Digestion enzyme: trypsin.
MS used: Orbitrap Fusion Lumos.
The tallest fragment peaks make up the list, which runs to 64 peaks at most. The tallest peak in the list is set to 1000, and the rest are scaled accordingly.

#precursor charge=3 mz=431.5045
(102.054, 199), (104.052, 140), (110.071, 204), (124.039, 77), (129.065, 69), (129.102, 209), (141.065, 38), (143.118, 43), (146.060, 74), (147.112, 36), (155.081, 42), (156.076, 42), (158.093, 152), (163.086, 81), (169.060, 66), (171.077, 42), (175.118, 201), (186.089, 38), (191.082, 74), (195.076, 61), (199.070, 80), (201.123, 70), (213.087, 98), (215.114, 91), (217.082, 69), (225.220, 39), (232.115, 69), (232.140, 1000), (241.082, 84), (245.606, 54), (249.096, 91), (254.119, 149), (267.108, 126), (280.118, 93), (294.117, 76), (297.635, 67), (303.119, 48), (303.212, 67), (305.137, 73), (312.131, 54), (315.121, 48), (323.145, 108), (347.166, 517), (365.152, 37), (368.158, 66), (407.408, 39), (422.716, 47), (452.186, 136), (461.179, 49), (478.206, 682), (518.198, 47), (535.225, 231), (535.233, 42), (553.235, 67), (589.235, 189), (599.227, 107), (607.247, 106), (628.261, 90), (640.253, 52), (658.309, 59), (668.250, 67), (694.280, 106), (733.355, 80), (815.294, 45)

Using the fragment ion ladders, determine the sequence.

The precursor appears at m/z 431.5045 with charge 3+; its neutral mass is 1291.492 Da.

The y series goes from the C-terminus, and its starting value is water plus a proton (19.018):
y1 175.118: +156.100 = R
y2 232.140: +57.022 = G
y3 347.166: +115.026 = D
y4 478.206: +131.040 = M
y5 607.247: +129.041 = E
y6 694.280: +87.033 = S
From the final y ion to the full peptide (MH+): 598.22 = a gap, not read here

b ladder from the N-terminus, baseline proton = 1.007:
b2 186.089: +185.082 = tentatively A + N, or G + Q, order unknown
b3 323.145: +137.056 = H
b4 452.186: +129.041 = E
b5 599.227: +147.041 = M(+15.99)
b7 815.294: +216.067 = tentatively D + T, or E + S, order unknown

Partial sequence: <185.082>HEM(+15.99)SEMDGR.

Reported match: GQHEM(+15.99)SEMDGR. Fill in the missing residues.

185.082 = GQ (calculated 185.080)
The whole peptide comes to 1291.492 Da, against 1291.492 measured.

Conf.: secure, 99%
What each peak is: 102.05 (immonium E) | 104.05 (immonium M) | 110.07 (immonium H) | 158.09 (a2) | 169.06 (b2-NH3) | 175.12 (y1) | 186.09 (b2) | 199.07 (internal SE-H2O) | 215.11 (y2-NH3) | 217.08 (internal SE) | 232.14 (y2) | 249.10 (internal HE-H2O) | 267.11 (internal HE) | 305.14 (b3-H2O) | 323.15 (b3) | 347.17 (y3) | 452.19 (b4) | 461.18 (y4-NH3) | 478.21 (y4) | 535.23 (b5-CH4SO) | 589.24 (y5-H2O) | 599.23 (b5) | 607.25 (y5) | 668.25 (b6-H2O) | 694.28 (y6) | 815.29 (b7)